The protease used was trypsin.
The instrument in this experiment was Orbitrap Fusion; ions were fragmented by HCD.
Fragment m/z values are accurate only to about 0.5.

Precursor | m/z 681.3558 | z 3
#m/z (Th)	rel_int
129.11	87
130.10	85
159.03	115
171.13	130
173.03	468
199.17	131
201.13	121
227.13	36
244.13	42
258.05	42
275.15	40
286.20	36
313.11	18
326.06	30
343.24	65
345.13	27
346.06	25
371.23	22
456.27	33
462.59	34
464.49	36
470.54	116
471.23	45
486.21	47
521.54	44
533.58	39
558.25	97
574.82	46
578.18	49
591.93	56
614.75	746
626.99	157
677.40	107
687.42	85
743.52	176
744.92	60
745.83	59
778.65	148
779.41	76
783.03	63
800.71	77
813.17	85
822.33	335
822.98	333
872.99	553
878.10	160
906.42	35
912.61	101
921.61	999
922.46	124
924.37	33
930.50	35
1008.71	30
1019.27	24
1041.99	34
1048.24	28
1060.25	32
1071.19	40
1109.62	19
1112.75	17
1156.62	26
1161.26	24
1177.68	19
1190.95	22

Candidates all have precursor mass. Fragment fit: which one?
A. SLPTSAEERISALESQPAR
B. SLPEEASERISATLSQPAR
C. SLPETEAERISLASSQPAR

Selected: A, SLPTSAEERISALESQPAR. Count the b and y ions that match: 14 for A, 10 for B and 6 for C.

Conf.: 99%
Ions assigned: 173.03 a2, 201.13 b2, 343.24 y3, 558.25 y5, 614.75 y11 2+ or y17 3+, 687.42 y6, 822.33 y15 2+, 872.99 y16 2+, 912.61 y17-H2O 2+, 921.61 y17 2+